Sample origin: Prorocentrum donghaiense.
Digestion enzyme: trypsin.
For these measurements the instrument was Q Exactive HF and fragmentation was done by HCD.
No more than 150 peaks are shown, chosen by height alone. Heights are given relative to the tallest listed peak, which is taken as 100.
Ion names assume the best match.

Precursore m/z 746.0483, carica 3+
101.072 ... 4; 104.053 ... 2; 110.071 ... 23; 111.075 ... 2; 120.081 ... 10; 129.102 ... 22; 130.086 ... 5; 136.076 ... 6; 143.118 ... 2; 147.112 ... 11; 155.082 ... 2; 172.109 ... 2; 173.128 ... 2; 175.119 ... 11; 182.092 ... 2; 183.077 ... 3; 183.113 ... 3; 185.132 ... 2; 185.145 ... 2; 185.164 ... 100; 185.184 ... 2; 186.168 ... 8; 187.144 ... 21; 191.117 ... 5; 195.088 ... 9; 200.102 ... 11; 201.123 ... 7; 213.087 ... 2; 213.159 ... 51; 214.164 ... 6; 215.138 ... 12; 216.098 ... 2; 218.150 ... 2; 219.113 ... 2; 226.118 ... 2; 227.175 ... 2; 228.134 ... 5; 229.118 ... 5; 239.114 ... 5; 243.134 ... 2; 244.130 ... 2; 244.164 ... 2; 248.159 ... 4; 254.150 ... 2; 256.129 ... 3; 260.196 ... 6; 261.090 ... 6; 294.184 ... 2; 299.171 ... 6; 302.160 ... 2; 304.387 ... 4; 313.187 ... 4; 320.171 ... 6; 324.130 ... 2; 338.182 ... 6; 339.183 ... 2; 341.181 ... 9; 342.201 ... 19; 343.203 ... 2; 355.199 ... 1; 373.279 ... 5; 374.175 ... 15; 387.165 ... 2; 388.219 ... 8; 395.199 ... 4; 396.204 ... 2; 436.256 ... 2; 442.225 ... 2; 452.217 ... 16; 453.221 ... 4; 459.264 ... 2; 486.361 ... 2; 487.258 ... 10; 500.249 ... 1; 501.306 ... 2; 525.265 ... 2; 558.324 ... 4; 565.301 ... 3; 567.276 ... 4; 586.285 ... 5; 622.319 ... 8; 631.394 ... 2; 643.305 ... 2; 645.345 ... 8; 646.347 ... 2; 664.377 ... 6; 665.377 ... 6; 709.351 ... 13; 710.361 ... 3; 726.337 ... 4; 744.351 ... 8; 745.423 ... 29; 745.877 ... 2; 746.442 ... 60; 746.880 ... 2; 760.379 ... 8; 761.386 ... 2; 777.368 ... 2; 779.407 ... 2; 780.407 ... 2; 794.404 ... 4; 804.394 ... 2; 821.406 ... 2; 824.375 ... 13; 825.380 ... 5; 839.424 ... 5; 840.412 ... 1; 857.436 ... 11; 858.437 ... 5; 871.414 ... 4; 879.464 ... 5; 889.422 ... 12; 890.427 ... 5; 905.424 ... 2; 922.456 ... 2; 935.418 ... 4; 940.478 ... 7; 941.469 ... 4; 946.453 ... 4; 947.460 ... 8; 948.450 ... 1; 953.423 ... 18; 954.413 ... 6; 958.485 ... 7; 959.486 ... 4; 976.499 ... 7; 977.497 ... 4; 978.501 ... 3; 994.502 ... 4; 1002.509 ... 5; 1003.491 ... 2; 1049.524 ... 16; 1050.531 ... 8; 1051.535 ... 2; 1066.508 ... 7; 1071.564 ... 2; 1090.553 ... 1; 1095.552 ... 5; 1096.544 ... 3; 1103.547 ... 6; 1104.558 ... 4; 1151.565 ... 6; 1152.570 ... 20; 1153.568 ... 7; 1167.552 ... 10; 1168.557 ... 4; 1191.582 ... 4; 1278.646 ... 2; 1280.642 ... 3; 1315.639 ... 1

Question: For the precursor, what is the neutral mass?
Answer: It comes to 2235.123 Da, via (m/z − 1.00728) × 3.

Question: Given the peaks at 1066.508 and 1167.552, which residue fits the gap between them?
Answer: It works out to 101.044, which fits threonine (T) (residue mass 101.048).

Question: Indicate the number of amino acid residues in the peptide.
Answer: 21 amino acid residues.

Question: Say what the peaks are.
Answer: 185.164 -> a2+, 213.159 -> b2+, 129.102 -> y1-H2O+, 953.423 -> y9+, 452.217 -> y4+, 709.351 -> y7+, 824.375 -> y8+, 889.422 -> y9-CH4SO+, 147.112 -> y1+, 1167.552 -> y11+, 341.181 -> int. PDK, 186.168 -> a2+ isotope, 760.379 -> y8-CH4SO+, 388.219 -> y4-CH4SO+, 622.319 -> y6+, 1066.508 -> y10+, 214.164 -> b2+ isotope, 228.134 -> int. GIG, 130.086 -> y1-NH3+, 825.380 -> y8+ isotope, 890.427 -> y9-CH4SO+ isotope, 1002.509 -> y10-CH4SO+, 1168.557 -> y11+ isotope, 248.159 -> y2+, 558.324 -> y6-CH4SO+, 453.221 -> y4+ isotope, 395.199 -> y3+, 935.418 -> y9-H2O+, 565.301 -> y5+, 710.361 -> y7+ isotope, 1280.642 -> y12+, 104.053 -> Imm-M, 1003.491 -> y19-H2O++, 643.305 -> int. PDKTNS, 761.386 -> y8-CH4SO+ isotope, 396.204 -> y3+ isotope

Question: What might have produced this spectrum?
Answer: IVPDKTNSTITIEDSGIGM(ox)TK
Certainty: 99%

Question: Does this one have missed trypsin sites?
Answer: 1, C-terminal to K5.

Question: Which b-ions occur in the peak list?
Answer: b2.